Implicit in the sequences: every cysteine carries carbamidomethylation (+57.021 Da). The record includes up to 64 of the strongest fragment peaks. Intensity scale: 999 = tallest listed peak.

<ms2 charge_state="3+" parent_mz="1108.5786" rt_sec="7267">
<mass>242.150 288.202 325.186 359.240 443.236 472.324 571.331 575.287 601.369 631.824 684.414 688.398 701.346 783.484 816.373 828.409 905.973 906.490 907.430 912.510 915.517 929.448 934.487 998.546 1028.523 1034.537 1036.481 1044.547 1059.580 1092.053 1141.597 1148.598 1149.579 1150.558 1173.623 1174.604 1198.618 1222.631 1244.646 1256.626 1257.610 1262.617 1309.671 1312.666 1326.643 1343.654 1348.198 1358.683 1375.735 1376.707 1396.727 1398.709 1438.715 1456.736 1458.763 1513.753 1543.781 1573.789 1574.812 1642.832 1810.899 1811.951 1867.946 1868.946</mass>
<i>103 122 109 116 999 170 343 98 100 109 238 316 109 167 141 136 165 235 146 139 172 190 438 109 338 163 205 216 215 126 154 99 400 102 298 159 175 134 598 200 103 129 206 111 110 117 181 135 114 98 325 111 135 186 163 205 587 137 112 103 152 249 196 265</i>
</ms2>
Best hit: SLN[+0.9840]GEKADIVLDSIGPAVFSSYFEVLKPNGR (prob. 70%)
Labelled peaks: [(443.236, "y4+"), (571.331, "y5+"), (684.414, "y6+"), (783.484, "y7+"), (912.510, "y8+"), (1059.580, "y9+"), (1222.631, "y10+"), (1309.671, "y11+"), (1396.727, "y12+"), (1543.781, "y13+"), (1642.832, "y14+"), (905.973, "y16++"), (1867.946, "y17+"), (934.487, "y17++"), (1034.537, "y19++"), (1092.053, "y20++"), (1148.598, "y21++"), (701.346, "b7+"), (816.373, "b8+"), (929.448, "b9+"), (1028.523, "b10+"), (1141.597, "b11+"), (1256.626, "b12+"), (1343.654, "b13+"), (1456.736, "b14+"), (1513.753, "b15+"), (1326.643, "b13-NH3+"), (1438.715, "b14-H2O+"), (1262.617, "b24-NH3++"), (325.186, "internal-GPAV"), (1868.946, "y17+ M+1")]

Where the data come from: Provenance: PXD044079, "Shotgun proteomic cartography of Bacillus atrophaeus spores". Sample source (organism): Bacillus atrophaeus ATCC 9372. Sample conditions: strain: ATCC 9372; material: spores; extract: SDS-PAGE single band, trypsin digest. Proteins were subjected to digestion with trypsin. Instrument | Q Exactive HF.